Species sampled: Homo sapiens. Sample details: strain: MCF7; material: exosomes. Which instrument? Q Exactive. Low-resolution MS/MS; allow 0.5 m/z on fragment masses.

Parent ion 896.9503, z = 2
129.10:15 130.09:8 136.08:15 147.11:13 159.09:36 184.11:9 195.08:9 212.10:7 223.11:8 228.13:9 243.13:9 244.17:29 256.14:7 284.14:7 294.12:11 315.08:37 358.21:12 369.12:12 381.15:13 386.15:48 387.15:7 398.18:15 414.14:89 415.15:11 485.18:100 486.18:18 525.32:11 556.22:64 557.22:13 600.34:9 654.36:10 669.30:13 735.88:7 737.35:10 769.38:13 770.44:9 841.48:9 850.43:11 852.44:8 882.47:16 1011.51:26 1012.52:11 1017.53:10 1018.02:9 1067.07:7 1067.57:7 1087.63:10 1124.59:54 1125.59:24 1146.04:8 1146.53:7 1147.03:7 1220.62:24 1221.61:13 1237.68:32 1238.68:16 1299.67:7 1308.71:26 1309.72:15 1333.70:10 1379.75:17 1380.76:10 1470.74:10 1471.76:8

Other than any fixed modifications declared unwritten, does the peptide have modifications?
Yes, list phosphorylation on T9.

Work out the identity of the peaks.
y8 at 1011.51, y9 at 1124.59, y10 at 1237.68, y11 at 1308.71, y12 at 1379.75, b3 at 414.14, b4 at 485.18, b5 at 556.22, b10 at 1220.62, a3 at 386.15, b3 13C at 415.15, b4 13C at 486.18, b5 13C at 557.22, y8 13C at 1012.52, y9 13C at 1125.59, y10 13C at 1238.68, y11 13C at 1309.72, y12 13C at 1380.76

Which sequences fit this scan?
EQRAAILQT[Phospho]EVDALR
ID confidence: very likely, 95%

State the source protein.
ERC protein 2 (ERC2, O15083), residues 482 to 496 (not unique: other genes encoding it, 1).

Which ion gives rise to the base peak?
That peak, m/z 485.18, is b4: the first 4 residues (EQRA), charge 1+.

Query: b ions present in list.
b3, b4, b5 and b10.

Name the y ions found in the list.
y8, y9, y10, y11 and y12.